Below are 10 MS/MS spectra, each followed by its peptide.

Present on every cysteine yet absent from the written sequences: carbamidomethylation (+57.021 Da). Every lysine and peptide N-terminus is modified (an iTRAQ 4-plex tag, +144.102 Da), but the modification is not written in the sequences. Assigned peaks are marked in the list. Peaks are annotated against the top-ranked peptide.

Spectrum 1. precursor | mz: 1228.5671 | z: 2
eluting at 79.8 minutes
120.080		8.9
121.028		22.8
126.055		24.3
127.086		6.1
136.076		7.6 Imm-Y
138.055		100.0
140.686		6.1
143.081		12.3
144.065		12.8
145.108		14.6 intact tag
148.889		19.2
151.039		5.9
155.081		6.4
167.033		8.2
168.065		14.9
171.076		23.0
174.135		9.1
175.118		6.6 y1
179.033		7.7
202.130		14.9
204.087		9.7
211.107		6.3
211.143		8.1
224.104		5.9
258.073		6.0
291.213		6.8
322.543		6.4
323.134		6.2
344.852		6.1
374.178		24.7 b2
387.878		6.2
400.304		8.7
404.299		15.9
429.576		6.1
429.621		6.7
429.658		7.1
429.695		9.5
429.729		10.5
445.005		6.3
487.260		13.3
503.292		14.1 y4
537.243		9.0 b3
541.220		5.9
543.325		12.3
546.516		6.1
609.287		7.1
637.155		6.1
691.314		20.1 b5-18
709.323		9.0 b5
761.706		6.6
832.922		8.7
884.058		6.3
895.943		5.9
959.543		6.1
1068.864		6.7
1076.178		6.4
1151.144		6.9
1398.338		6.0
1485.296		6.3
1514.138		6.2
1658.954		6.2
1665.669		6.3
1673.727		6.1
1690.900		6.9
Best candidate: NDYATMLPDSTEIDQDTINR
Confidence in the match: strong
Next best: nothing close

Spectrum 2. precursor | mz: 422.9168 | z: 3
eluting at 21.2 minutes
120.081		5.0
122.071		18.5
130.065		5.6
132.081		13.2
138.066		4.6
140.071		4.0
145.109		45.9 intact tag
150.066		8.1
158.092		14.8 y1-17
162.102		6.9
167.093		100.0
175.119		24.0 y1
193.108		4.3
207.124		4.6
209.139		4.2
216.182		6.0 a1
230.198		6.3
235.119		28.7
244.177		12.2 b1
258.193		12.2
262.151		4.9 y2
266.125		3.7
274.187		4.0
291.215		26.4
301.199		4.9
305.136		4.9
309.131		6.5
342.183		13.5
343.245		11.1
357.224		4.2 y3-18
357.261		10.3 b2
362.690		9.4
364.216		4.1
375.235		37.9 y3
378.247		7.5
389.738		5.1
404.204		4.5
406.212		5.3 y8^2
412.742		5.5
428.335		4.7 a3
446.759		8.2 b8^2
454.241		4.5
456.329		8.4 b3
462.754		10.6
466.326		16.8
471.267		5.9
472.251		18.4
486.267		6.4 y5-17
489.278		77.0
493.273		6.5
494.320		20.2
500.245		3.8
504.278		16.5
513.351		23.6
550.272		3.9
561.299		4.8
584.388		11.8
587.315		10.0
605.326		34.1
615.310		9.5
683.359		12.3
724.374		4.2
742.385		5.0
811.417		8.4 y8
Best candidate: VLVHGNAGISR
Confidence in the match: very strong
Next best: nothing close

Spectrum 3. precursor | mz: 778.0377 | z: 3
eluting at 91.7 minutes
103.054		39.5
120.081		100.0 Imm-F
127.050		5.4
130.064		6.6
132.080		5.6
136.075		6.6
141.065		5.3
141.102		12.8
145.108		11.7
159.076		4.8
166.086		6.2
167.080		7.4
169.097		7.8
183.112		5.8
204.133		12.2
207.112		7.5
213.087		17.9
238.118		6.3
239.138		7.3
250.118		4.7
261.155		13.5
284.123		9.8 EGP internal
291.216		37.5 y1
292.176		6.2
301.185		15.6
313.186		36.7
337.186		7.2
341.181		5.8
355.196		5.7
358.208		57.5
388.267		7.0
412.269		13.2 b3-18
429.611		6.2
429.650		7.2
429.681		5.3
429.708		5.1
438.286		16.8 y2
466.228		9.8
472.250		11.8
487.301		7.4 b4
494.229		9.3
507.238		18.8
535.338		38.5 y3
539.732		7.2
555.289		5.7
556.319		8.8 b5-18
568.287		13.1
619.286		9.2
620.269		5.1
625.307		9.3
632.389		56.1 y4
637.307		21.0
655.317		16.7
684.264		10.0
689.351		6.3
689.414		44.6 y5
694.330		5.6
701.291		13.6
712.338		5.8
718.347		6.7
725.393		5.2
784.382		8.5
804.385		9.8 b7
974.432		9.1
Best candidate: LATGSDDNCAAFFEGPPFK
Confidence in the match: strong
Next best: nothing close

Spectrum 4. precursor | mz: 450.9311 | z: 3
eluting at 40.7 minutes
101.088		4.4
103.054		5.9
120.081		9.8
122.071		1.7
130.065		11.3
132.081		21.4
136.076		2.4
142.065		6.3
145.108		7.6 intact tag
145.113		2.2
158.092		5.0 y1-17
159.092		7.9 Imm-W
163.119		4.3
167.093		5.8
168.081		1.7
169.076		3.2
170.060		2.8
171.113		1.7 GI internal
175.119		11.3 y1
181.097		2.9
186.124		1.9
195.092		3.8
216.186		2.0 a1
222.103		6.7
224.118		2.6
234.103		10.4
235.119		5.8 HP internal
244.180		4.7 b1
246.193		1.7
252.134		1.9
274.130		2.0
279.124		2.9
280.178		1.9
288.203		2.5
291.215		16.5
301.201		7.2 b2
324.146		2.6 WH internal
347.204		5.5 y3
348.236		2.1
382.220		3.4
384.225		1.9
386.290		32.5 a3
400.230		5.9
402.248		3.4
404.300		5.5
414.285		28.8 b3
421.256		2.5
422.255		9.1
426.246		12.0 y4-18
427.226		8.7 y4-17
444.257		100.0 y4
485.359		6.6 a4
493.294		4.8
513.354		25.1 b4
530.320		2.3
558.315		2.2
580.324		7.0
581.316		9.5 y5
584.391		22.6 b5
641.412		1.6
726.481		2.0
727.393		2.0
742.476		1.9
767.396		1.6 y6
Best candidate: VGIVAWHPTAR
Confidence in the match: very strong
Next best: nothing close

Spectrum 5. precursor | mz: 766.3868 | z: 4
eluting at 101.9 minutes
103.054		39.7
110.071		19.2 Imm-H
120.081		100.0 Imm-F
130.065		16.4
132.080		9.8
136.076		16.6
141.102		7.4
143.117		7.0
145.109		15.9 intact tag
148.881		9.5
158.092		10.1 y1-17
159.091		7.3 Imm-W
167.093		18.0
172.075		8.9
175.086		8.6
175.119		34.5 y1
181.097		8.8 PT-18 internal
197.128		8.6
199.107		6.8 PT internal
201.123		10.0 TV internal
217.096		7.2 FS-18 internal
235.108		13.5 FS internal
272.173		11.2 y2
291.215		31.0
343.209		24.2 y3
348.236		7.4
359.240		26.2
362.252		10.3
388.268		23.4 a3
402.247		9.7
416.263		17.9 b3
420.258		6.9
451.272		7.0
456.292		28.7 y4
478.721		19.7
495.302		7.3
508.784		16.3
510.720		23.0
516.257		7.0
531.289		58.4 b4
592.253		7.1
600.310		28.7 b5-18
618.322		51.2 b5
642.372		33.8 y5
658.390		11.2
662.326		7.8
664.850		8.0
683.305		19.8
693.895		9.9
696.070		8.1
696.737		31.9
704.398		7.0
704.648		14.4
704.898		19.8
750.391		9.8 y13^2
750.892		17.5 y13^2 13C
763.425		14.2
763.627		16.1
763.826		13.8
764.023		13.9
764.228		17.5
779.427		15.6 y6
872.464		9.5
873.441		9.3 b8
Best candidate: TGLDSPTGIDFSDITANSFTVHWIAPR
Confidence in the match: strong
Next best: nothing close

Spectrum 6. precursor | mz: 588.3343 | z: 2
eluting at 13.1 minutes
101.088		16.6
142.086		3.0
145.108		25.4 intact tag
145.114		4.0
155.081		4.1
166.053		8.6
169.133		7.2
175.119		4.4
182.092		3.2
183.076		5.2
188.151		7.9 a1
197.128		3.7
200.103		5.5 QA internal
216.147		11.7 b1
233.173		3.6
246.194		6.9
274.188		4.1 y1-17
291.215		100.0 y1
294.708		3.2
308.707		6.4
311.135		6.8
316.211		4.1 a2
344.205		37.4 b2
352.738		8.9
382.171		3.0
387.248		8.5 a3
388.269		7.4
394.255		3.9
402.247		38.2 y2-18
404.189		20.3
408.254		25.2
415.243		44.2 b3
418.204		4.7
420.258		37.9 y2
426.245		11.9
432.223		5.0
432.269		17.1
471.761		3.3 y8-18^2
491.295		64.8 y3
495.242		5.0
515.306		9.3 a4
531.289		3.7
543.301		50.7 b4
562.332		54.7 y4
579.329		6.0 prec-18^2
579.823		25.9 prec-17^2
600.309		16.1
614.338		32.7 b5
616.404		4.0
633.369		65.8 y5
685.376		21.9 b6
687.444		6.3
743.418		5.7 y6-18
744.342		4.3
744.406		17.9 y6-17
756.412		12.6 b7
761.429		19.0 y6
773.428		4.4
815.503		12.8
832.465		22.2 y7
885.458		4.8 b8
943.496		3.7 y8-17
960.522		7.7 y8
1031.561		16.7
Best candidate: AQAQAAAEK
Confidence in the match: very strong
Next best: nothing close

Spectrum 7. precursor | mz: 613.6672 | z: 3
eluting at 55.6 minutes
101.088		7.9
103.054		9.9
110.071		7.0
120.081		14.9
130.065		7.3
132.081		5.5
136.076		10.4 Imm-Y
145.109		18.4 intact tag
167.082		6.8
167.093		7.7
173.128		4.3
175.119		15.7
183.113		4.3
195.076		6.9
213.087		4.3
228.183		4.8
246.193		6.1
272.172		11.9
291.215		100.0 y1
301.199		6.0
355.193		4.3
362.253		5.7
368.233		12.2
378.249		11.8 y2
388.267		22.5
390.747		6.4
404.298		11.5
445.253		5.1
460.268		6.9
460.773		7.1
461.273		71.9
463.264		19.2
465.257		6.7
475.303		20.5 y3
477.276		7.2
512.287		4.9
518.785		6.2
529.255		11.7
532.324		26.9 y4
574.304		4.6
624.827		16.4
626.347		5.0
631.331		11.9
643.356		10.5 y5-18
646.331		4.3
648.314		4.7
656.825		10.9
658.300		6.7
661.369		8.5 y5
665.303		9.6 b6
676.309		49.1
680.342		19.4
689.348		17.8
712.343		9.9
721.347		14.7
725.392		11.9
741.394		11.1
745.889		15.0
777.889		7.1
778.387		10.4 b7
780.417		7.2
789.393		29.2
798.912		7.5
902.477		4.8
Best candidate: DAGYGGLSLSIEGPSK
Confidence in the match: strong
Next best: nothing close

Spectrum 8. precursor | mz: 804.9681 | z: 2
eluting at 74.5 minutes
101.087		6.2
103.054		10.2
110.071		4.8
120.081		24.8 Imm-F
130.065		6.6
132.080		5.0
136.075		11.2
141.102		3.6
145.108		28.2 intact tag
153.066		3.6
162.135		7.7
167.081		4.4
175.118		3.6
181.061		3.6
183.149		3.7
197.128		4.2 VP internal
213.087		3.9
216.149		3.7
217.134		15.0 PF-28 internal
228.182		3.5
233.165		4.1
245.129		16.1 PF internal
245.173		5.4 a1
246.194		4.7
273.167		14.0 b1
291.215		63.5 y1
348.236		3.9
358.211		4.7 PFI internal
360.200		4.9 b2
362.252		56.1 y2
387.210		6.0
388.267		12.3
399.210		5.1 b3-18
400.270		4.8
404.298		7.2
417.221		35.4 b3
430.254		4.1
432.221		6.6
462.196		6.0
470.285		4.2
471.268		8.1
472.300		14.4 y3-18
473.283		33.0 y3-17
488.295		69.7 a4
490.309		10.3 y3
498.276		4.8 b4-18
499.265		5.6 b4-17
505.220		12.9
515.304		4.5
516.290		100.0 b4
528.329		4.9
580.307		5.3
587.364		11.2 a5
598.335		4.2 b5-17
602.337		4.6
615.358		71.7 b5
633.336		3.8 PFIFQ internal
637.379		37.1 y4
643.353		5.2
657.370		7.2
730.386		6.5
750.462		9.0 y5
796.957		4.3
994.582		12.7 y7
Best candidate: QSGVVPFIFQAK
Confidence in the match: very strong
Next best: nothing close

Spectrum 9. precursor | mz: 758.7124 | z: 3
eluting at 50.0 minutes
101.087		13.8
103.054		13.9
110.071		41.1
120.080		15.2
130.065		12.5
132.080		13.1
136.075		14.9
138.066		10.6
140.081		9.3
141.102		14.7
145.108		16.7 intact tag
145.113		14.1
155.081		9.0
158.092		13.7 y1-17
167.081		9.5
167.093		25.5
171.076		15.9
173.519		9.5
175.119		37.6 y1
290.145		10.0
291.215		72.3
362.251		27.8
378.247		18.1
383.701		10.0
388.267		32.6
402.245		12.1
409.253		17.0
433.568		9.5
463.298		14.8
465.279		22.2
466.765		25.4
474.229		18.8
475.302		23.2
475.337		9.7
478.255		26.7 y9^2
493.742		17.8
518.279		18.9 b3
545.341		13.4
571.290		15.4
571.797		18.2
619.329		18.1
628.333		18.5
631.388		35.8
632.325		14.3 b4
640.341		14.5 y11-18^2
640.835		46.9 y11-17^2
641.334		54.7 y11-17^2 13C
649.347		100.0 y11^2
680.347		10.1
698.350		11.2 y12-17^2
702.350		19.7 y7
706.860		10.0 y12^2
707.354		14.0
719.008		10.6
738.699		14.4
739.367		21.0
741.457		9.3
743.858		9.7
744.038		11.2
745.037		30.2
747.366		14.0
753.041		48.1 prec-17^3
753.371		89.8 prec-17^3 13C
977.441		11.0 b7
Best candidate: LMENTEDWRPRPGTGQSR
Confidence in the match: strong
Next best: nothing close

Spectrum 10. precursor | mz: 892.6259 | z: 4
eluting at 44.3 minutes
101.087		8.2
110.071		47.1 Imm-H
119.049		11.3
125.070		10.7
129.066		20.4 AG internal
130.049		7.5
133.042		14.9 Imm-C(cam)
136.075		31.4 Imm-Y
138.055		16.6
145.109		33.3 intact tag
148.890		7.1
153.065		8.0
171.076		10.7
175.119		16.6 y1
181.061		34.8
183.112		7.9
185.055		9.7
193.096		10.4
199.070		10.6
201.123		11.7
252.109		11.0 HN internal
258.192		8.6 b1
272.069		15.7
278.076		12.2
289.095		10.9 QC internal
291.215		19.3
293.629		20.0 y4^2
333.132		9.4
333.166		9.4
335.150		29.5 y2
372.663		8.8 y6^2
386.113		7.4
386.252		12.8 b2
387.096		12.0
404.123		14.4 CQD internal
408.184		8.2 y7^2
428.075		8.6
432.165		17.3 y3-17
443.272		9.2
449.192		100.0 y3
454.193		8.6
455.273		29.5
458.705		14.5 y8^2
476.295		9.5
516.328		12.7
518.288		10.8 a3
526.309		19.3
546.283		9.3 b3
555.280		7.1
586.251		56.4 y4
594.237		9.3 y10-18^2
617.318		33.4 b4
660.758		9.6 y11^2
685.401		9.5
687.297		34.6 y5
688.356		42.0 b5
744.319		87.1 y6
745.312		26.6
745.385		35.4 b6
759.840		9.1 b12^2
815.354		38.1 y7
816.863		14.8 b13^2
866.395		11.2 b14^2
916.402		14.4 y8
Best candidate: IQCAAGYEQSEHNVCQDIDECTAGTHNCR
Confidence in the match: very strong
Next best: nothing close

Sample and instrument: The analysed material came from Homo sapiens. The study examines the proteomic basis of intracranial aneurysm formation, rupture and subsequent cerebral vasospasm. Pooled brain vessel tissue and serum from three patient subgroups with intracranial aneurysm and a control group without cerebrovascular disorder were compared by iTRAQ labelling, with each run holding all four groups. Experimental condition: material: brain vessel tissue; groups in itraq mix: control and three intracranial aneurysm subgroups (pooled). The proteins were cleaved with trypsin. MS/MS on LTQ Orbitrap, fragmentation by HCD.